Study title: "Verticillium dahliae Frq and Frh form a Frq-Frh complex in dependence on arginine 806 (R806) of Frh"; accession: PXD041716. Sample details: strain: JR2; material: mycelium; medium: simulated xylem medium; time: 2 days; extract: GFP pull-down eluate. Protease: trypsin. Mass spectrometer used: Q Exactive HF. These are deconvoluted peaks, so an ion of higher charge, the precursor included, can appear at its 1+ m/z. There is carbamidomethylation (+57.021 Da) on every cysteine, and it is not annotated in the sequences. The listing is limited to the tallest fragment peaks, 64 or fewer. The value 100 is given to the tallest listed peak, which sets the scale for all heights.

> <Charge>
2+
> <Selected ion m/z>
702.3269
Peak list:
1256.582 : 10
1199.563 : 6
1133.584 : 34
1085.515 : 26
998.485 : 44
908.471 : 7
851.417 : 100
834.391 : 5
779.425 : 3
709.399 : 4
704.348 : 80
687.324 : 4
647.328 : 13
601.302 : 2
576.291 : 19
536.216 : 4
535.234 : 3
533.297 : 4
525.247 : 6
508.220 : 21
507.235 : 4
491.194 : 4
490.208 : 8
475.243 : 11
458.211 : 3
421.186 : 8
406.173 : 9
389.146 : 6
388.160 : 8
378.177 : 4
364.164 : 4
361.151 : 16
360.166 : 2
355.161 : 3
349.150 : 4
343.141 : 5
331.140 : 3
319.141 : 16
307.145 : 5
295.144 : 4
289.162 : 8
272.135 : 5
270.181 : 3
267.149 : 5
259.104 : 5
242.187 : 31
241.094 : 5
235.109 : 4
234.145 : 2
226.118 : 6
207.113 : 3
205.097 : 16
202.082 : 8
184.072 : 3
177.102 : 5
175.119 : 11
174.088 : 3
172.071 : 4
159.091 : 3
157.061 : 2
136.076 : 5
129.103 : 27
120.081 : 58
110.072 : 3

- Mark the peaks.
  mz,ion
851.417,y(7)
704.348,y(6)
120.081,imm(F)
998.485,y(8)
1085.515,y(9)
576.291,y(4)
205.097,b(2)
319.141,b(3)
647.328,y(5)
175.119,y(1)
475.243,y(3)
1256.582,y(11)
406.173,b(4)
289.162,y(2)
388.160,b(4)-18
202.082,int(NS)
389.146,b(4)-17
1199.563,y(10)
267.149,int(FF-28)
177.102,a(2)
241.094,int(GNS-18)
834.391,y(7)-17
259.104,int(GNS)
272.135,y(2)-17
349.150,int(NSF)
536.216,b(5)-17
687.324,y(6)-17
295.144,int(FF)
235.109,int(SF)
378.177,a(4)
172.071,int(GN)
458.211,y(3)-17
159.091,imm(W)
174.088,int(NS-28)
331.140,int(NSF-18)
207.113,int(SF-28)
535.234,b(5)-18
184.072,int(NS-18)

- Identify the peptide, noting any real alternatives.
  {"FGNSFFGATWNR": "99%"}

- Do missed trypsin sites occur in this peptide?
  No missed sites.